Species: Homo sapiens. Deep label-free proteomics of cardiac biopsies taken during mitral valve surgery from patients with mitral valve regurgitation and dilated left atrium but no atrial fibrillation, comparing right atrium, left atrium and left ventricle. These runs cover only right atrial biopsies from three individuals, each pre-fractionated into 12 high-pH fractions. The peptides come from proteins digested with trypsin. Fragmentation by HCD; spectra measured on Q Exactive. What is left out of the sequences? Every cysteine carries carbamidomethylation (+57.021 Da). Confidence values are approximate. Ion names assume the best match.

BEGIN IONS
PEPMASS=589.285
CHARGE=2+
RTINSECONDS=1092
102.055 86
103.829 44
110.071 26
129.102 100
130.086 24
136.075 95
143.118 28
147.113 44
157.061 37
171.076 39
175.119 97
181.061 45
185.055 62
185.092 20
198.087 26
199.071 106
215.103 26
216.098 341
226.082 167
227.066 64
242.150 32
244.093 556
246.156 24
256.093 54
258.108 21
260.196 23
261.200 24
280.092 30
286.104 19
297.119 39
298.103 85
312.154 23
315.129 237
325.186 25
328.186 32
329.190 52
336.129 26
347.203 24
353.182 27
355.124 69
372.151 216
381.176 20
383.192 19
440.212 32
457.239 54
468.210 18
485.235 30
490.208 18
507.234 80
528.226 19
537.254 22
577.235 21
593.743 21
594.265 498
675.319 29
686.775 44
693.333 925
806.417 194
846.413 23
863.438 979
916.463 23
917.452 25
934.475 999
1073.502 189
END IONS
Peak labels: 175.119 is y1+ +R | 246.156 is y2+ +A | 347.203 is y3+ +T | 507.234 is y4+ +C | 594.265 is y5+ +S | 693.333 is y6+ +V | 806.417 is y7+ +I | 863.438 is y8+ +G | 934.475 is y9+ +A | 244.093 is b2+ +NE | 315.129 is b3+ +A | 372.151 is b4+ +G | 485.235 is b5+ +I | 329.190 is y3-H2O+ | 490.208 is y4-NH3+ | 577.235 is y5-NH3+ | 675.319 is y6-H2O+ | 846.413 is y8-NH3+ | 916.463 is y9-H2O+ | 917.452 is y9-NH3+ | 226.082 is b2-H2O+ | 227.066 is b2-NH3+ | 297.119 is b3-H2O+ | 298.103 is b3-NH3+ | 355.124 is b4-NH3+ | 468.210 is b5-NH3+ | 216.098 is a2+ | 457.239 is a5+ | 242.150 is internal AGI | 258.108 is internal EAG | 102.055 is immonium E
Top hit: NEAGIVSCTAR
Confidence in the match: 99%
Could also be: none in contention
Monoisotopic mass: 1176.5557 Da
Precursor neutral mass: 1176.555 Da
Order not fixed by the main ion series: N1-E2